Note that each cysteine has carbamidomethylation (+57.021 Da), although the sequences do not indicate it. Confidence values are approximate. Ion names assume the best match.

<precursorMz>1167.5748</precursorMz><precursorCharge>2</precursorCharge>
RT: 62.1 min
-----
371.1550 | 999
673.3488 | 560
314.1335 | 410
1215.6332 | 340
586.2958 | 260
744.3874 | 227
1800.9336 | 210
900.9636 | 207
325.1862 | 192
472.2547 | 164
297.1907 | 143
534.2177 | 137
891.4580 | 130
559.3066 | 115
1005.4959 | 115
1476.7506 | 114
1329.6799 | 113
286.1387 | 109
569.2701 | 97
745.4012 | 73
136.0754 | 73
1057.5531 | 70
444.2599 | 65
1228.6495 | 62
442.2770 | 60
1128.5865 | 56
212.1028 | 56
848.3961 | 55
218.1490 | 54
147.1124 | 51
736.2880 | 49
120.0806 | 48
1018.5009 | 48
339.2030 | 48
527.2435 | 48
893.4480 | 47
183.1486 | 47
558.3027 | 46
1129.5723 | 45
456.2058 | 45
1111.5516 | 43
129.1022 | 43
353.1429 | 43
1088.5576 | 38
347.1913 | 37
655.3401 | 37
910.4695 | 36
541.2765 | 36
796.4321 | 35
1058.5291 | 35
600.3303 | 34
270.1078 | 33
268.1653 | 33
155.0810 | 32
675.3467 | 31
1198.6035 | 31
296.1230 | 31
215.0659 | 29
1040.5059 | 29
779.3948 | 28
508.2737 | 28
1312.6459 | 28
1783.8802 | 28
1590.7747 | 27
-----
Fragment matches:
- 147.1124: y1 +K
- 218.1490: y2 +A
- 347.1913: y3 +E
- 673.3488: y6 +PTQ
- 744.3874: y7 +A
- 891.4580: y8 +F
- 1005.4959: y9 +N
- 1215.6332: y11 +PL
- 1329.6799: y12 +N
- 1476.7506: y13 +F
- 1800.9336: y17
- 900.9636: y17^2
- 215.0659: b2 +[Formyl]-GE
- 314.1335: b3 +V
- 371.1550: b4 +G
- 534.2177: b5 +Y
- 129.1022: y1-18
- 655.3401: y6-18
- 1198.6035: y11-17
- 296.1230: b3-18
- 353.1429: b4-18
- 286.1387: a3
- 155.0810: PG internal
- 212.1028: NP internal
- 325.1862: NPL internal
- 456.2058: PTQE internal
- 472.2547: IFNP internal
- 527.2435: PTQEA internal
- 586.2958: PGGIFN internal
- 120.0806: F immonium
- 136.0754: Y immonium
Possible identities:
  [Formyl]-GEVGYPGGIFNPLNFAPTQEAK (probable)
PTMs: formylation on the N-terminus; Calculated monoisotopic mass: 2333.1328 Da; Precursor mass error: +1.0 ppm; Share of listed intensity explained: 75%; Cleavages seen: 14 of 21; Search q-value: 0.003; Stretches of unproven order: G1-E2, P6-I9, P12-L13, P17-Q19

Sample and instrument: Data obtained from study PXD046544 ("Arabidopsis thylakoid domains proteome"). Sample from Arabidopsis thaliana. Sample conditions: strain: Col-0; genotype: wild type; material: thylakoid stroma lamellae fraction. The peptides come from proteins digested with trypsin. Tandem mass spectra were obtained on Q Exactive by means of HCD fragmentation.